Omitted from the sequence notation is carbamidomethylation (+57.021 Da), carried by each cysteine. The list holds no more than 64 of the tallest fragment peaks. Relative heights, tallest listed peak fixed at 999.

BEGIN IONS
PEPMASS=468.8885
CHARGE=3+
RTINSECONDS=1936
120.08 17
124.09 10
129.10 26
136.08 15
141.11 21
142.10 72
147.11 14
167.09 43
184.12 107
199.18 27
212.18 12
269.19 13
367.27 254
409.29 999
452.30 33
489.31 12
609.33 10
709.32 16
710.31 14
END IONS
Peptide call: SHPDDIMAEVYK 0.60; else another sequence or form 0.40
Measured neutral mass: 1403.644 Da
Ion assignments: {"129.10": "y1-H2O", "136.08": "imm Y", "147.11": "y1", "609.33": "y5"}

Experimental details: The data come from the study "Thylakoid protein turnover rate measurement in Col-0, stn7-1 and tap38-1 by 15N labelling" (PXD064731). The sample material stems from Arabidopsis thaliana. Sample details: strain: Col-0; genotype: wild type; treatment: 15N metabolic labelling. The digesting enzyme was trypsin. MS instrument: Orbitrap Exploris 240 | fragmentation: HCD.